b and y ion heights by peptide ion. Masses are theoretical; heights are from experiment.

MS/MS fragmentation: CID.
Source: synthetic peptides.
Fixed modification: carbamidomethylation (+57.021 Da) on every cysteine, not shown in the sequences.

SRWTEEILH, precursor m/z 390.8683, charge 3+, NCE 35
• 135.08=1 = y2^2
• 156.08=6 = y1
• 191.63=2 = y3^2
• 215.61=1 = b3^2
• 244.14=10 = b2
• 256.15=9 = y4^2
• 266.14=8 = b4^2
• 269.16=15 = y2
• 320.67=6 = y5^2
• 330.66=82 = b5^2
• 371.19=4 = y6^2
• 382.24=43 = y3
• 430.22=6 = b3
• 451.72=8 = b7^2
• 464.23=4 = y7^2
• 508.26=1 = b8^2
• 511.29=100 = y4
• 531.27=20 = b4
• 542.28=1 = y8^2
• 640.33=12 = y5
• 660.31=14 = b5
• 741.38=1 = y6
• 789.35=3 = b6
• 902.44=1 = b7

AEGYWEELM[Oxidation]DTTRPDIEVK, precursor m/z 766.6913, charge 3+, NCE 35
• 246.18=2 = y2
• 258.11=4 = b3
• 302.17=1 = y5^2
• 375.22=2 = y3
• 421.17=5 = b4
• 428.75=1 = y7^2
• 479.27=2 = y8^2
• 488.31=4 = y4
• 529.80=4 = y9^2
• 587.31=5 = y10^2
• 603.33=1 = y5
• 607.25=7 = b5
• 660.83=11 = y11^2
• 700.39=9 = y6
• 717.37=16 = y12^2
• 736.29=5 = b6
• 781.89=22 = y13^2
• 799.84=1 = b13^2
• 846.41=50 = y14^2
• 848.37=7 = b14^2
• 856.49=1 = y7
• 865.34=2 = b7
• 905.88=1 = b15^2
• 939.45=100 = y15^2
• 957.54=1 = y8
• 962.43=1 = b16^2
• 978.42=2 = b8
• 1020.98=13 = y16^2
• 1026.95=4 = b17^2
• 1049.49=73 = y17^2
• 1058.58=1 = y9
• 1076.48=2 = b18^2
• 1114.01=1 = y18^2
• 1125.46=1 = b9
• 1173.61=1 = y10
• 1240.48=1 = b10
• 1320.65=1 = y11
• 1341.53=1 = b11
• 1433.73=1 = y12
• 1442.58=1 = b12
• 1598.68=1 = b13

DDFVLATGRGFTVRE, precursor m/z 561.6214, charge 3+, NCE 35
• 231.06=5 = b2
• 252.64=1 = y4^2
• 304.16=1 = y2
• 326.18=1 = y5^2
• 378.13=20 = b3
• 403.23=3 = y3
• 432.74=5 = y7^2
• 461.25=22 = y8^2
• 477.20=43 = b4
• 488.25=13 = b9^2
• 504.28=11 = y4
• 511.77=31 = y9^2
• 516.76=3 = b10^2
• 547.29=32 = y10^2
• 590.28=23 = b5
• 590.29=23 = b11^2
• 603.83=100 = y11^2
• 640.82=2 = b12^2
• 651.35=4 = y5
• 653.37=36 = y12^2
• 661.32=8 = b6
• 690.35=1 = b13^2
• 708.37=13 = y6
• 726.90=54 = y13^2
• 762.37=8 = b7
• 768.40=11 = b14^2
• 784.41=1 = y14^2
• 819.39=1 = b8
• 864.47=1 = y7
• 921.49=1 = y8
• 975.49=1 = b9
• 1022.54=1 = y9
• 1032.51=1 = b10
• 1179.58=1 = b11

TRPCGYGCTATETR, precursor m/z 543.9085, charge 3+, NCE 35
• 175.12=1 = y1
• 203.11=1 = y3^2
• 253.63=2 = y4^2
• 258.12=18 = b4^2
• 258.16=18 = b2
• 276.17=17 = y2
• 286.63=1 = b5^2
• 289.15=2 = y5^2
• 339.67=7 = y6^2
• 355.21=1 = b3
• 368.17=20 = b6^2
• 396.68=26 = b7^2
• 405.21=20 = y3
• 419.69=14 = y7^2
• 448.20=8 = y8^2
• 476.69=93 = b8^2
• 506.26=73 = y4
• 515.24=5 = b4
• 527.22=66 = b9^2
• 529.73=3 = y9^2
• 558.24=4 = y10^2
• 562.73=100 = b10^2
• 572.26=6 = b5
• 577.29=51 = y5
• 613.26=19 = b11^2
• 638.26=1 = y11^2
• 678.34=97 = y6
• 686.78=82 = y12^2
• 728.30=7 = b13^2
• 735.32=20 = b6
• 764.84=1 = y13^2
• 792.35=13 = b7
• 838.37=9 = y7
• 895.39=10 = y8
• 952.38=9 = b8
• 1053.42=2 = b9
• 1058.46=1 = y9
• 1115.48=1 = y10
• 1124.46=1 = b10
• 1275.51=1 = y11

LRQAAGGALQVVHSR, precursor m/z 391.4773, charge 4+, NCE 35
• 131.58=1 = y2^2
• 133.74=1 = y3^3
• 135.60=1 = b2^2
• 175.12=1 = y1
• 199.79=1 = y5^3
• 200.11=1 = y3^2
• 235.15=3 = b4^2
• 242.47=1 = y6^3
• 249.64=1 = y4^2
• 262.15=9 = y2
• 270.19=1 = b2
• 270.67=18 = b5^2
• 280.17=3 = y7^3
• 299.18=3 = y5^2
• 303.85=4 = y8^3
• 322.85=7 = y9^3
• 327.69=1 = b7^2
• 341.86=26 = y10^3
• 363.21=9 = y6^2
• 365.54=6 = y11^3
• 398.25=2 = b3
• 399.21=2 = y3
• 419.75=17 = y7^2
• 431.91=1 = y13^3
• 434.59=1 = b13^3
• 455.27=12 = y8^2
• 463.60=1 = b14^3
• 469.29=6 = b4
• 483.94=18 = y14^3
• 498.28=1 = y4
• 512.29=100 = y10^2
• 533.31=1 = b11^2
• 540.33=10 = b5
• 547.81=5 = y11^2
• 583.33=1 = y12^2
• 597.35=4 = y5
• 647.35=1 = y13^2
• 651.38=1 = b13^2
• 654.37=1 = b7
• 725.41=1 = y6
• 838.49=1 = y7
• 909.53=1 = y8
• 966.55=1 = y9

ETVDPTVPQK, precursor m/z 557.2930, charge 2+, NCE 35
• 231.10=2 = b2
• 275.17=1 = y2
• 330.17=2 = b3
• 335.20=9 = y6^2
• 372.22=100 = y3
• 392.71=4 = y7^2
• 442.25=3 = y8^2
• 445.19=7 = b4
• 471.29=6 = y4
• 492.77=1 = y9^2
• 542.25=1 = b5
• 572.34=3 = y5
• 643.29=1 = b6
• 669.39=53 = y6
• 742.36=20 = b7
• 784.42=16 = y7
• 839.41=1 = b8
• 883.49=7 = y8
• 967.47=2 = b9
• 984.54=1 = y9

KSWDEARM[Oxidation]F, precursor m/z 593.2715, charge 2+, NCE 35
• 166.09=1 = y1
• 216.13=10 = b2
• 313.12=6 = y2
• 359.16=1 = b6^2
• 402.21=6 = b3
• 437.21=10 = b7^2
• 469.22=10 = y3
• 485.71=3 = y7^2
• 510.73=15 = b8^2
• 517.24=67 = b4
• 529.22=4 = y8^2
• 540.26=41 = y4
• 646.28=12 = b5
• 669.30=85 = y5
• 717.32=4 = b6
• 784.33=37 = y6
• 873.42=9 = b7
• 970.41=47 = y7
• 1020.46=1 = b8
• 1057.44=100 = y8

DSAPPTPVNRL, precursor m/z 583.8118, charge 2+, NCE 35
• 203.07=1 = b2
• 274.10=1 = b3
• 288.20=1 = y2
• 299.69=1 = y5^2
• 350.21=1 = y6^2
• 371.16=1 = b4
• 398.74=1 = y7^2
• 402.25=1 = y3
• 447.26=100 = y8^2
• 468.21=1 = b5
• 482.78=8 = y9^2
• 501.31=1 = y4
• 518.26=2 = b10^2
• 526.30=1 = y10^2
• 569.26=4 = b6
• 598.37=8 = y5
• 666.31=1 = b7
• 699.41=1 = y6
• 765.38=1 = b8
• 796.47=3 = y7
• 879.42=1 = b9
• 893.52=5 = y8
• 964.56=1 = y9
• 1035.52=1 = b10

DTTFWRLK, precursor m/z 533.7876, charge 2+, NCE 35
• 217.08=4 = b2
• 260.20=5 = y2
• 318.13=3 = b3
• 375.23=13 = y5^2
• 404.19=2 = b6^2
• 416.30=33 = y3
• 425.75=55 = y6^2
• 460.73=1 = b7^2
• 465.20=2 = b4
• 476.27=100 = y7^2
• 602.38=63 = y4
• 651.28=2 = b5
• 749.45=51 = y5
• 807.38=10 = b6
• 850.49=25 = y6
• 920.46=15 = b7
• 951.54=1 = y7

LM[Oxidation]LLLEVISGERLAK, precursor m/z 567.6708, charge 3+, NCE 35
• 218.15=1 = y2
• 244.17=16 = y4^2
• 261.13=38 = b2
• 331.23=1 = y3
• 337.20=2 = y6^2
• 374.21=25 = b3
• 380.72=7 = y7^2
• 437.26=10 = y8^2
• 486.80=7 = y9^2
• 487.29=21 = b4
• 487.34=21 = y4
• 551.32=26 = y10^2
• 600.38=4 = b5
• 607.86=55 = y11^2
• 616.38=3 = y5
• 664.40=100 = y12^2
• 673.40=11 = y6
• 685.89=3 = b12^2
• 720.94=7 = y13^2
• 729.42=8 = b6
• 742.43=4 = b13^2
• 760.43=24 = y7
• 777.95=1 = b14^2
• 794.46=70 = y14^2
• 828.49=11 = b7
• 873.52=8 = y8
• 941.57=2 = b8
• 972.58=3 = y9
• 1028.61=1 = b9
• 1085.63=1 = b10
• 1101.63=2 = y10
• 1214.67=1 = b11
• 1214.71=1 = y11
• 1370.77=1 = b12
• 1483.86=1 = b13

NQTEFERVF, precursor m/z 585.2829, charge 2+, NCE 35
• 166.09=3 = y1
• 243.11=43 = b2
• 265.15=16 = y2
• 344.16=12 = b3
• 349.19=4 = y5^2
• 421.26=39 = y3
• 453.21=20 = b7^2
• 464.23=4 = y7^2
• 473.20=16 = b4
• 502.74=79 = b8^2
• 550.30=20 = y4
• 620.27=5 = b5
• 697.37=51 = y5
• 749.31=12 = b6
• 826.41=36 = y6
• 905.41=26 = b7
• 927.46=100 = y7
• 1004.48=16 = b8

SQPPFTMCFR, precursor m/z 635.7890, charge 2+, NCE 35
• 216.10=3 = b2
• 313.15=1 = b3
• 322.19=1 = y2
• 410.20=1 = b4
• 431.19=1 = y6^2
• 479.72=1 = y7^2
• 482.22=1 = y3
• 528.24=100 = y8^2
• 557.27=1 = b5
• 592.27=1 = y9^2
• 613.26=1 = y4
• 658.32=1 = b6
• 714.31=1 = y5
• 789.36=1 = b7
• 861.37=1 = y6
• 949.39=1 = b8
• 958.43=2 = y7
• 1055.48=14 = y8
• 1096.46=1 = b9
• 1183.54=1 = y9

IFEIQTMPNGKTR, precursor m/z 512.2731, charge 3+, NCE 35
• 175.12=1 = y1
• 231.15=1 = y4^2
• 261.16=12 = b2
• 276.17=1 = y2
• 288.17=1 = y5^2
• 336.69=7 = y6^2
• 390.20=7 = b3
• 402.21=4 = y7^2
• 404.26=1 = y3
• 452.74=8 = y8^2
• 461.28=1 = y4
• 503.29=11 = b4
• 516.77=1 = y9^2
• 573.31=22 = y10^2
• 575.33=1 = y5
• 630.33=2 = b11^2
• 631.34=2 = b5
• 637.83=100 = y11^2
• 672.38=6 = y6
• 680.85=1 = b12^2
• 711.36=28 = y12^2
• 732.39=1 = b6
• 803.42=1 = y7
• 863.43=1 = b7
• 904.47=1 = y8
• 960.49=1 = b8
• 1032.53=1 = y9
• 1131.55=1 = b10

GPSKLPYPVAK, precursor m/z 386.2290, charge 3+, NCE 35
• 147.11=2 = y1
• 155.08=4 = b2
• 159.11=1 = y3^2
• 207.64=33 = y4^2
• 218.15=3 = y2
• 242.11=3 = b3
• 242.15=3 = b5^2
• 289.17=1 = y5^2
• 290.68=9 = b6^2
• 317.22=6 = y3
• 337.70=12 = y6^2
• 370.21=2 = b4
• 372.21=60 = b7^2
• 394.24=1 = y7^2
• 414.27=100 = y4
• 420.73=4 = b8^2
• 458.29=2 = y8^2
• 470.27=2 = b9^2
• 483.29=4 = b5
• 501.80=52 = y9^2
• 505.79=2 = b10^2
• 550.33=2 = y10^2
• 577.33=5 = y5
• 580.35=3 = b6
• 674.39=5 = y6
• 743.41=9 = b7
• 787.47=1 = y7
• 915.57=1 = y8